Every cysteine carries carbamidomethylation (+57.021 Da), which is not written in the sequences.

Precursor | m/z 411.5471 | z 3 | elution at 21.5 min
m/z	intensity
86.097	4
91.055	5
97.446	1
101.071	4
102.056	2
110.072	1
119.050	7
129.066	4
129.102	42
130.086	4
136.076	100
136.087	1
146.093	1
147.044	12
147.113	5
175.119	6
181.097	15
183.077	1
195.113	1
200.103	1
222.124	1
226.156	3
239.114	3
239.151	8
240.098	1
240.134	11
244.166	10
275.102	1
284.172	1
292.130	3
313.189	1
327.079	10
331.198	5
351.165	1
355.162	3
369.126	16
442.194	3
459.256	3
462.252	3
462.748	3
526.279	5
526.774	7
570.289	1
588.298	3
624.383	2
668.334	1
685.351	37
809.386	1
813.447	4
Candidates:
1. YQQKPEQSPK | 99%
Modifications: none
Formula: C54H85N15O18
Monoisotopic mass: 1231.6197 Da
Error: -0.2 ppm
Backbone bonds with an ion: 8 of 9
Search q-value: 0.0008
Specificity: one end was not made by the enzyme
Order not shown by the fragments: Y1-Q2
Interpreted peaks: imm Q (101.071) | imm E (102.056) | y1-H2O (129.102) | y1-NH3 (130.086) | imm Y (136.076) | y1 (147.113) | y2-H2O (226.156) | y2 (244.166) | b2-NH3 (275.102) | b2 (292.130) | y3-H2O (313.189) | y3 (331.198) | int(PEQ) (355.162) | int(PEQS) (442.194) | y4 (459.256) | y8-H2O++ (462.252) | y8-NH3++ (462.748) | y9-H2O++ (526.279) | y9-NH3++ (526.774) | y5-H2O (570.289) | y5 (588.298) | y6 (685.351) | y7 (813.447)

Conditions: Source organism: Mus musculus. Proteolysis: trypsin. Recorded with HCD fragmentation (instrument: Q Exactive Plus).